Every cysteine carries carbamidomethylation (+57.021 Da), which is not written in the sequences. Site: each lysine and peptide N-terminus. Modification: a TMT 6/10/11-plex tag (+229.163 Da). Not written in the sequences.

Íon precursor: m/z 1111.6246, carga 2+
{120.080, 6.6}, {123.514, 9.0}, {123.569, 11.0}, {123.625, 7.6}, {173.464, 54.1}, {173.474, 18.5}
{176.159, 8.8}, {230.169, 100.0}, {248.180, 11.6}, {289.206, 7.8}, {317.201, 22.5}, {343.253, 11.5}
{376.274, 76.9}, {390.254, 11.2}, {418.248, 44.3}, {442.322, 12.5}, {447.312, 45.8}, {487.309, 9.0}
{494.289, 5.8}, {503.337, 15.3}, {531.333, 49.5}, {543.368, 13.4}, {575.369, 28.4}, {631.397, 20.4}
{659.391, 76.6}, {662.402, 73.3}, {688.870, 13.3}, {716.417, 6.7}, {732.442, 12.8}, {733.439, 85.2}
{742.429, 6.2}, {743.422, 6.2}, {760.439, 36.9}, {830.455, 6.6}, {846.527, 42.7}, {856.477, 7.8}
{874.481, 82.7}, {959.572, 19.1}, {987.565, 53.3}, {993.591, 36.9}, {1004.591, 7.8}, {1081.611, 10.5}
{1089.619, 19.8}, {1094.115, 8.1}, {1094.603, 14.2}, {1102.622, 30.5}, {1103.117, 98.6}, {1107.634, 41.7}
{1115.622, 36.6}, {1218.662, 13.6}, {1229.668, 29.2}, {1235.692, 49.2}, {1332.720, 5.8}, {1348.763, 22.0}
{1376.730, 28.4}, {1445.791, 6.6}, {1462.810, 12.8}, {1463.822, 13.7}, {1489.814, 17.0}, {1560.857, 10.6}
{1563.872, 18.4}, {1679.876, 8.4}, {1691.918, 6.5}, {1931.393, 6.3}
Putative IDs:
  STLQTNIQNFIASQAK (0.99)
Modified residues: only the fixed ones
Source protein: Glucoamylase (CTHT_0002240, G0RZA2)
Location: 139-154
Protein's organism: Chaetomium thermophilum
Neutral mass: 2221.235 Da
Residues the ladder does not order: none
Peaks accounted for: 230.169 is tag ion | 1103.117 is precursor-17^2+ | 733.439 is y5 | 874.481 is b6 | 376.274 is y1 | 659.391 is b4 | 662.402 is y4 | 987.565 is b7 | 531.333 is b3 | 1235.692 is y9 | 447.312 is y2 | 418.248 is b2 | 846.527 is y6 | 1107.634 is y8 | 993.591 is y7 | 760.439 is b5 | 1115.622 is b8 | 1102.622 is precursor-18^2+ | 1229.668 is b9 | 575.369 is y3 | 1376.730 is b10 | 317.201 is b1 | 1348.763 is y10 | 631.397 is a4 | 1089.619 is y8-18 | 959.572 is a7 | 1563.872 is y12 | 1489.814 is b11 | 503.337 is a3 | 1463.822 is y11 M+1 | 1218.662 is y9-17 | 1462.810 is y11 | 732.442 is a5 | 390.254 is a2 | 1560.857 is b12 | 289.206 is a1 | 856.477 is b6-18 | 716.417 is y5-17 | 1445.791 is y11-17 | 120.080 is imm(F) | 1691.918 is y13 | 742.429 is b5-18

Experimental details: Sampled organism(s): Thermochaetoides thermophila. Sample conditions: strain: CGMCC 3.17990; material: mycelium; medium: CCM medium; time: 3 days growth; temperature: 30, 50 and 55 °C mixed in one TMT set; fraction: 12. The peptides come from proteins digested with trypsin. Instrument used: Q Exactive Plus. Fragmentation used: HCD.